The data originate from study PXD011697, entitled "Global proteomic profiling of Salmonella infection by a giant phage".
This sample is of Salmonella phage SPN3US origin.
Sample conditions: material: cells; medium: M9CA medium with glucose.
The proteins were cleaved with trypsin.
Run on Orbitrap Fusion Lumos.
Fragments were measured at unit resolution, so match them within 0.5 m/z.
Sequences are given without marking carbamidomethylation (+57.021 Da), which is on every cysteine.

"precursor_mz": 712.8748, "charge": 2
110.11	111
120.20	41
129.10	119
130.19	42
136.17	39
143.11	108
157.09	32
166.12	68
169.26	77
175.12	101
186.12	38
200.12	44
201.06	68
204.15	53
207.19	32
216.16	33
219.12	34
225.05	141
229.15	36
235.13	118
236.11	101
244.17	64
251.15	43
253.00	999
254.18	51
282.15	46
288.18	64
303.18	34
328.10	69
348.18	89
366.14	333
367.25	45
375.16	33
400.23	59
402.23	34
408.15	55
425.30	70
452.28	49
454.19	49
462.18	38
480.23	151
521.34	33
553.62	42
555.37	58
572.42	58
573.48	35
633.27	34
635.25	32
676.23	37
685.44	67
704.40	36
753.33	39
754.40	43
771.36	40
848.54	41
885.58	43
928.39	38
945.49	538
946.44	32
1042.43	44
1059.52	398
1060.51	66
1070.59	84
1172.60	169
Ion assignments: 175.12 (y1), 288.18 (y2), 425.30 (y3), 572.42 (y4), 685.44 (y5), 848.54 (y6), 945.49 (y7), 1059.52 (y8), 1172.60 (y9), 253.00 (b2), 366.14 (b3), 480.23 (b4), 157.09 (y1-18), 408.15 (y3-17), 555.37 (y4-17), 928.39 (y7-17), 1042.43 (y8-17), 235.13 (b2-18), 348.18 (b3-18), 462.18 (b4-18), 225.05 (a2), 452.28 (a4), 110.11 (imm H), 120.20 (imm F), 136.17 (imm Y), 367.25 (b3+i), 946.44 (y7+i), 1060.51 (y8+i)
Possible identities:
* DHINPYLFHLR: 0.99
Calculated mass: 1423.7361 Da; Precursor mass error: -0.7 ppm; Explained intensity: 69%; Bonds covered: 9 of 10; Protein: Uncharacterized protein (SPN3US_0030, G5DEC3); Residues: 477-487; Species: Salmonella phage; Precursor neutral mass: 1423.735 Da